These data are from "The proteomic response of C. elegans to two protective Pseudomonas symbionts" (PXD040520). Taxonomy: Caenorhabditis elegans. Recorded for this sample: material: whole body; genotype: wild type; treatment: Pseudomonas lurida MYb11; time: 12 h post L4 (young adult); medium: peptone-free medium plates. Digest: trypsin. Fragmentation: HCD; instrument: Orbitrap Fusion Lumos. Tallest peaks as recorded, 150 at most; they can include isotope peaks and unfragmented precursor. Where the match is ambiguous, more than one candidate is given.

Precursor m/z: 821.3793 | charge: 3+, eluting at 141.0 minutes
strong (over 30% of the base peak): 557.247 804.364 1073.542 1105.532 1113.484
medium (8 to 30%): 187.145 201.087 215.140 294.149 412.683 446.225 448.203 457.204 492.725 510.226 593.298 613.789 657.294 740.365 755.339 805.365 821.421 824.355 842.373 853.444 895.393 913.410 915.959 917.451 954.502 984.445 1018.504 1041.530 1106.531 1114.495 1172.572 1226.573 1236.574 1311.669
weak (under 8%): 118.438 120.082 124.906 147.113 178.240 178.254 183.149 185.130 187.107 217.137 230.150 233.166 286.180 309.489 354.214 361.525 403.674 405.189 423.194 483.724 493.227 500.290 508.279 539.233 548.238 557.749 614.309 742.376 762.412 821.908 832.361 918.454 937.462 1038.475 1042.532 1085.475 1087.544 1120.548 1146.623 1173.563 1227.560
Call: SGHPTSSTSAAEIMSTLFFSEM(+15.99)K (99%)
Elemental formula: C105H164N26O38S2
Calculated monoisotopic mass: 2461.1141 Da
Matched intensity: 74%
Observed mass: 2461.116 Da
Stretches of unproven order: S1-T8
Annotated peaks: 120.082 imm(F), 147.113 y1, 187.145 internal-TL-CO, 201.087 internal-AE, 215.140 internal-TL, 230.150 y2-CH4SO, 294.149 y2, 405.189 y3-H2O, 412.683 b9-H2O²⁺, 423.194 y3, 446.225 y4-CH4SO, 448.203 b10-H2O²⁺, 457.204 b10²⁺, 483.724 b11-H2O²⁺, 492.725 b11²⁺, 493.227 b11²⁺ isotope, 510.226 y4, 548.238 b12-H2O²⁺, 557.247 b12²⁺, 557.749 b12²⁺ isotope, 593.298 y5-CH4SO, 613.789 b13²⁺, 657.294 y5, 740.365 y6-CH4SO, 755.339 b8, 804.364 y6, 805.365 y6 isotope, 824.355 b9-H2O, 842.373 b9, 895.393 b10-H2O, 913.410 b10, 917.451 y7, 918.454 y7 isotope, 954.502 y8-CH4SO, 984.445 b11, 1018.504 y8, 1041.530 y9-CH4SO, 1042.532 y9-CH4SO isotope, 1105.532 y9, 1106.531 y9 isotope, 1113.484 b12, 1114.495 b12 isotope, 1172.572 y10-CH4SO, 1226.573 b13, 1236.574 y10